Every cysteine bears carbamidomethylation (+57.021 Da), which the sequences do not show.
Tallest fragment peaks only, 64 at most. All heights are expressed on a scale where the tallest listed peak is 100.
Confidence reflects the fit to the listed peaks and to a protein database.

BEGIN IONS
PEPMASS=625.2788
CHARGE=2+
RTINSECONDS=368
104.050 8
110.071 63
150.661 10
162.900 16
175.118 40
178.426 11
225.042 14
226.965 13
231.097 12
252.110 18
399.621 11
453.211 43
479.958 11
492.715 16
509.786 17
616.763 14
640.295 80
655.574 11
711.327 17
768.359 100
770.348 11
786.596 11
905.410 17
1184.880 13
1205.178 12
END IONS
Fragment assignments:
y1: 175.118
y5: 640.295
y6: 711.327
y7: 768.359
y8: 905.410
y8^2+: 453.211
b2: 231.097
p-17^2+: 616.763
internal NH: 252.110
immonium H: 110.071
Assignment: TENHGAPACHR
Reliability: 0.99
Mods: only the fixed ones | Precursor mass error: +1.0 ppm | Cleavages seen: 6 of 10 | Protein: Tyrosyl-DNA phosphodiesterase 1 (TDP1, Q9NUW8) | Protein positions: 127-137 | Protein's organism: Homo sapiens

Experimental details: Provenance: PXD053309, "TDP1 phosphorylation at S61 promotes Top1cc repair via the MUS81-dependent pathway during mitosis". Organism(s): Homo sapiens. The study asks how CDK1-dependent phosphorylation of TDP1 at S61 controls repair of trapped topoisomerase 1–DNA complexes during mitosis. Mass spectrometry of anti-FLAG immunoprecipitated FLAG-TDP1 from MCF-7 breast cancer cells was used to identify TDP1 phosphorylation sites, comparing camptothecin-treated and untreated cells. Protease: trypsin. The mass spectrometer used was Q Exactive, with HCD as the fragmentation method.